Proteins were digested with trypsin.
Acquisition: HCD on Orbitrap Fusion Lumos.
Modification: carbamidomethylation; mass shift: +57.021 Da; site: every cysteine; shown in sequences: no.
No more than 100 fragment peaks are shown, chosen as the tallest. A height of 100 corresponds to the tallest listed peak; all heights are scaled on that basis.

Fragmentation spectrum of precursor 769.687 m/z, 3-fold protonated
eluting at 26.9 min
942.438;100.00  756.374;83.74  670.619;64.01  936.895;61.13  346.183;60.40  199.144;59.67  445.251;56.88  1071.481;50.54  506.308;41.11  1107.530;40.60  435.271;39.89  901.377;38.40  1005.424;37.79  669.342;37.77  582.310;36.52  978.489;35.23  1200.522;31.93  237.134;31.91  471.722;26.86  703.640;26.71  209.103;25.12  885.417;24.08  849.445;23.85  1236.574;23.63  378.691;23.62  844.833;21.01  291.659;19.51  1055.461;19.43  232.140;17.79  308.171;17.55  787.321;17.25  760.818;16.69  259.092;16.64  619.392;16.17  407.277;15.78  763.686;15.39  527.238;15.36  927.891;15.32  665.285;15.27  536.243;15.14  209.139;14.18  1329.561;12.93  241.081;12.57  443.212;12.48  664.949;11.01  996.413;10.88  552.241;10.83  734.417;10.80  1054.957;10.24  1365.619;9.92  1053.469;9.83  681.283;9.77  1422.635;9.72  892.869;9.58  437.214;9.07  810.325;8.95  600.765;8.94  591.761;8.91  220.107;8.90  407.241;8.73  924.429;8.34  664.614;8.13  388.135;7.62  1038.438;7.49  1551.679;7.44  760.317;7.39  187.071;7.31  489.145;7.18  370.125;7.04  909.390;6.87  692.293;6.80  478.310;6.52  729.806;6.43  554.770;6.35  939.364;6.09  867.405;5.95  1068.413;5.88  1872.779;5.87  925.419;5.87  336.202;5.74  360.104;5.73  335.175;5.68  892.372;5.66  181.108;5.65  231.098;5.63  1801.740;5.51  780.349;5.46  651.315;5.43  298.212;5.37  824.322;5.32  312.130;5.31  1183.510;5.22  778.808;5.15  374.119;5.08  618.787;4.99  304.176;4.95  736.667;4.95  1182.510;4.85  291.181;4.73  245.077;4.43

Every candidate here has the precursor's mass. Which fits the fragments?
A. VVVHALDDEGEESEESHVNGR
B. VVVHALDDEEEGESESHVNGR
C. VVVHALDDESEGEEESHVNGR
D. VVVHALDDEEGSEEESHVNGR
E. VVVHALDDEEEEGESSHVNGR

Candidate E. How many b and y ions match? 26 for A, 36 for B, 26 for C, 29 for D and 42 for E.

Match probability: 99%
Matched peaks: 942.44 = y9; 756.37 = y7; 670.62 = y18+++; 936.90 = y17++; 346.18 = y3; 199.14 = b2; 445.25 = y4; 1071.48 = y10; 506.31 = b5; 1107.53 = b10; 435.27 = b4; 901.38 = y16++; 1005.42 = y18++; 669.34 = y6; 582.31 = y5; 978.49 = b9; 1200.52 = y11; 237.13 = int. VH; 471.72 = y9++; 703.64 = y19+++; 209.10 = int. HA; 885.42 = y8; 849.45 = b8; 1236.57 = b11; 378.69 = y7++; 844.83 = y15++; 291.66 = y5++; 1055.46 = y19++ 13C; 232.14 = y2; 308.17 = int. VHA; 787.32 = y14++; 259.09 = int. EE; 619.39 = b6; 407.28 = a4; 763.69 = p-H2O+++; 527.24 = y10-H2O++; 927.89 = y17-H2O++; 665.29 = y12++; 536.24 = y10++; 209.14 = int. VH-CO; 1329.56 = y12; 241.08 = int. EE-H2O; 443.21 = y8++; 996.41 = y18-H2O++; 734.42 = b7; 1054.96 = y19++; 1365.62 = b12; 1053.47 = y10-H2O; 1422.64 = b13; 892.87 = y16-NH3++; 437.21 = int. HALD; 600.77 = y11++; 591.76 = y11-H2O++; 407.24 = int. VVHA; 924.43 = y9-H2O; 388.14 = int. EEE; 1551.68 = b14; 187.07 = int. EG; 489.15 = int. DDEE; 370.13 = int. EEE-H2O; 478.31 = a5; 729.81 = y13++; 867.41 = y8-H2O; 1872.78 = y17; 925.42 = y9-NH3; 336.20 = int. VVH; 360.10 = int. DDE; 335.18 = y6++; 892.37 = y16-H2O++; 181.11 = int. HA-CO; 231.10 = int. EE-CO; 1801.74 = y16; 298.21 = b3; 312.13 = int. SSH; 1183.51 = y11-H2O 13C; 778.81 = y14-NH3++; 374.12 = int. DEE; 618.79 = b11++; 736.67 = y20+++; 1182.51 = y11-H2O; 245.08 = int. DE